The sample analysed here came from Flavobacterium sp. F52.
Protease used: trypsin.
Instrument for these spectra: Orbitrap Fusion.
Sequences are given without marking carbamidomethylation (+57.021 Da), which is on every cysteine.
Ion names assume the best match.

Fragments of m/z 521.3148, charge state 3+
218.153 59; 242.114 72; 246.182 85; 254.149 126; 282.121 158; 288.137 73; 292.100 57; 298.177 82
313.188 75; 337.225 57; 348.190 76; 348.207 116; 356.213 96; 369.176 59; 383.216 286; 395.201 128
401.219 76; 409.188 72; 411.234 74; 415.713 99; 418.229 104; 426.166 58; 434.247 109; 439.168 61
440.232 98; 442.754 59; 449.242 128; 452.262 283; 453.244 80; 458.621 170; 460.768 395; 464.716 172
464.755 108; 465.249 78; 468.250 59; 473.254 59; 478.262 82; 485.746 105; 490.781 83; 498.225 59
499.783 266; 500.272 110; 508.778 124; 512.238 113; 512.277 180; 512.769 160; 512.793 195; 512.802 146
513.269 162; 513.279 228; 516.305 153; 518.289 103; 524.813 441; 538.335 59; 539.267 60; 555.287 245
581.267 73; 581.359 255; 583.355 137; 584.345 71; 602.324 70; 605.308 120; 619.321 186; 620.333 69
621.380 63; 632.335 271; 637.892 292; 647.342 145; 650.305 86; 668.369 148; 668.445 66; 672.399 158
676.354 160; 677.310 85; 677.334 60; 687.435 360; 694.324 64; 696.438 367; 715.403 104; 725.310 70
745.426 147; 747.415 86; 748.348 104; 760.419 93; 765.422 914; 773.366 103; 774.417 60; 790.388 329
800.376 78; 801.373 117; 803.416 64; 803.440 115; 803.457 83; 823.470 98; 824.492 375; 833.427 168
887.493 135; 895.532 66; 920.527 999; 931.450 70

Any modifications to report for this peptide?
No.

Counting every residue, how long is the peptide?
A total of 15 residues.

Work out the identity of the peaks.
y9 = 920.53 | y10^2+ = 524.81 | y9^2+ = 460.77 | y13^2+ = 687.44 | y12^2+ = 637.89 | b4-H2O = 383.22 | y4 = 452.26 | y11^2+ = 581.36 | y13^3+ = 458.62 | y10-NH3^2+ = 516.31 | y4-H2O = 434.25 | y8 = 823.47 | b4 = 401.22 | b6-NH3^2+ = 313.19 | b3 = 288.14 | int(PGS) = 242.11 | y2 = 218.15

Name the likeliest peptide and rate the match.
GMVIIKPGSVKPHAK
Confidence: 90%